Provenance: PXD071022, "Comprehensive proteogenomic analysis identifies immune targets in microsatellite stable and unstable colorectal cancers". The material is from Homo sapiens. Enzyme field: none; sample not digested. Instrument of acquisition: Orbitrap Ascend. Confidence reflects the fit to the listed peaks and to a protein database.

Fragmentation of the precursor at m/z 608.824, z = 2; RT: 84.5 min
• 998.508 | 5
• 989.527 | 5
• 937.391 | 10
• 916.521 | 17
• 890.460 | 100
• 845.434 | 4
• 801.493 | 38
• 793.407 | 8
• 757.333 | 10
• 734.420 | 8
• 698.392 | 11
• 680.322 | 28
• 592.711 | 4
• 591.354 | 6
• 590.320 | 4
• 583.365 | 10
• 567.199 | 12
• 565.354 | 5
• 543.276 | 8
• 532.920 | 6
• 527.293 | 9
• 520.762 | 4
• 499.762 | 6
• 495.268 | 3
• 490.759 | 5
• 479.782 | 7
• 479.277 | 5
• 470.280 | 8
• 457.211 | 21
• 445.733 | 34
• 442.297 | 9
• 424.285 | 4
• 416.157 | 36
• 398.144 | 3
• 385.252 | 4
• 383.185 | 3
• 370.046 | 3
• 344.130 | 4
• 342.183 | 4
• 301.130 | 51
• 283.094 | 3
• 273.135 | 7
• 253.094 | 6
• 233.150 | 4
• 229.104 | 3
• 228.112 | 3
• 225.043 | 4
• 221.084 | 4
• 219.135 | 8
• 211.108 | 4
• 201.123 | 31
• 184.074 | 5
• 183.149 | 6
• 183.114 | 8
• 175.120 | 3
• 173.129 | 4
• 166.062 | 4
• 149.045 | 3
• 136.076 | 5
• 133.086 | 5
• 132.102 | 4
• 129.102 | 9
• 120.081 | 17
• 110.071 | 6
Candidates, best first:
#1 YHDPMLKLSI | 99%
Mods: none
Calculated mass: 1215.6322 Da
Share of listed intensity explained: 45%
Backbone bonds with an ion: 6 of 9
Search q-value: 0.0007
Precursor neutral mass: 1215.633 Da
Marked peaks:
• 998.508 | 5 <b8>
• 989.527 | 5 <unassigned>
• 937.391 | 10 <unassigned>
• 916.521 | 17 <y8>
• 890.460 | 100 <unassigned>
• 845.434 | 4 <unassigned>
• 801.493 | 38 <y7>
• 793.407 | 8 <unassigned>
• 757.333 | 10 <b6>
• 734.420 | 8 <unassigned>
• 698.392 | 11 <unassigned>
• 680.322 | 28 <unassigned>
• 592.711 | 4 <unassigned>
• 591.354 | 6 <unassigned>
• 590.320 | 4 <unassigned>
• 583.365 | 10 <internal PMLKL>
• 567.199 | 12 <unassigned>
• 565.354 | 5 <unassigned>
• 543.276 | 8 <b9++>
• 532.920 | 6 <unassigned>
• 527.293 | 9 <y9++>
• 520.762 | 4 <unassigned>
• 499.762 | 6 <b8++>
• 495.268 | 3 <unassigned>
• 490.759 | 5 <b8-H2O++>
• 479.782 | 7 <unassigned>
• 479.277 | 5 <unassigned>
• 470.280 | 8 <internal PMLK>
• 457.211 | 21 <internal DPML>
• 445.733 | 34 <unassigned>
• 442.297 | 9 <y4-H2O>
• 424.285 | 4 <unassigned>
• 416.157 | 36 <b3>
• 398.144 | 3 <b3-H2O>
• 385.252 | 4 <unassigned>
• 383.185 | 3 <unassigned>
• 370.046 | 3 <unassigned>
• 344.130 | 4 <internal DPM>
• 342.183 | 4 <internal PML>
• 301.130 | 51 <b2>
• 283.094 | 3 <unassigned>
• 273.135 | 7 <a2>
• 253.094 | 6 <unassigned>
• 233.150 | 4 <unassigned>
• 229.104 | 3 <unassigned>
• 228.112 | 3 <unassigned>
• 225.043 | 4 <unassigned>
• 221.084 | 4 <unassigned>
• 219.135 | 8 <y2>
• 211.108 | 4 <unassigned>
• 201.123 | 31 <y2-H2O>
• 184.074 | 5 <unassigned>
• 183.149 | 6 <unassigned>
• 183.114 | 8 <unassigned>
• 175.120 | 3 <unassigned>
• 173.129 | 4 <unassigned>
• 166.062 | 4 <unassigned>
• 149.045 | 3 <unassigned>
• 136.076 | 5 <Imm-Y>
• 133.086 | 5 <unassigned>
• 132.102 | 4 <y1>
• 129.102 | 9 <unassigned>
• 120.081 | 17 <unassigned>
• 110.071 | 6 <Imm-H>